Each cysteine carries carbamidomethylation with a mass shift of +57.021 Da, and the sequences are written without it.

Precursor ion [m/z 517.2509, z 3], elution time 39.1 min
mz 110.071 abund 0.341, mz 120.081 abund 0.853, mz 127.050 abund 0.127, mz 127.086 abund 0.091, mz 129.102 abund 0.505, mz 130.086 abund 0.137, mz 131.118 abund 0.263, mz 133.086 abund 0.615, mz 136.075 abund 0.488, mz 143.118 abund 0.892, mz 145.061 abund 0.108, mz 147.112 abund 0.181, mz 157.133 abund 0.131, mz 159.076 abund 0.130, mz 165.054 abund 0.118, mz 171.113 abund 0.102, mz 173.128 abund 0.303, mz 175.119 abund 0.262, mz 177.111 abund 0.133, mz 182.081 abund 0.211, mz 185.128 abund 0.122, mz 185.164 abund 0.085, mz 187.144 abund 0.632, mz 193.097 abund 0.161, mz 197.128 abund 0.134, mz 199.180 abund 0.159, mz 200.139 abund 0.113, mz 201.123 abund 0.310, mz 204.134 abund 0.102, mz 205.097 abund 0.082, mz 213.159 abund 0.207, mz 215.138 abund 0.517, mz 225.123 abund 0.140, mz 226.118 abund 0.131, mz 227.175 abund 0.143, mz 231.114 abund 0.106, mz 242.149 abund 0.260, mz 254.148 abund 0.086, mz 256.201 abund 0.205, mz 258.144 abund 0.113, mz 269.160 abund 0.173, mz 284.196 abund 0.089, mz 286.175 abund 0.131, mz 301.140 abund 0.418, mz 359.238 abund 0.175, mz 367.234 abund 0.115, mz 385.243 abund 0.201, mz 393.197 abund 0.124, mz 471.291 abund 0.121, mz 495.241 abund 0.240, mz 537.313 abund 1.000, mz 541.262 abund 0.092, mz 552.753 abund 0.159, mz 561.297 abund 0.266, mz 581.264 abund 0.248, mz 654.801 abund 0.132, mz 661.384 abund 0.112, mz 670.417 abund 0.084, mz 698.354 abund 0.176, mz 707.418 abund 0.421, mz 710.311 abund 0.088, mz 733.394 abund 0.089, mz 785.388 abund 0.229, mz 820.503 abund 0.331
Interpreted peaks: 175.119 y1+, 359.238 y3+, 561.297 y5+, 698.354 y6+, 785.388 y7+, 393.197 y7++, 552.753 y10++, 581.264 y11++, 654.801 y12++, 242.149 b2+, 710.311 y13-NH3++, 225.123 b2-NH3+, 110.071 immonium H, 120.081 immonium F
ID: IQFGN[Deamidated]GFSHSDALR (prob. 98%)
Molecular formula: C68H100N20O22 | Theoretical neutral mass: 1548.7321 Da | Error: -0.8 ppm | Share of listed intensity explained: 23%

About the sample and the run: Runs compare knockout and wild-type samples across two acquisition batches. The later batch pairs liver and lung samples from individual knockout and wild-type animals; the earlier batch splits samples into H and L groups. Sample details: material: lung. The peptides result from digestion with trypsin. Fragmented by HCD.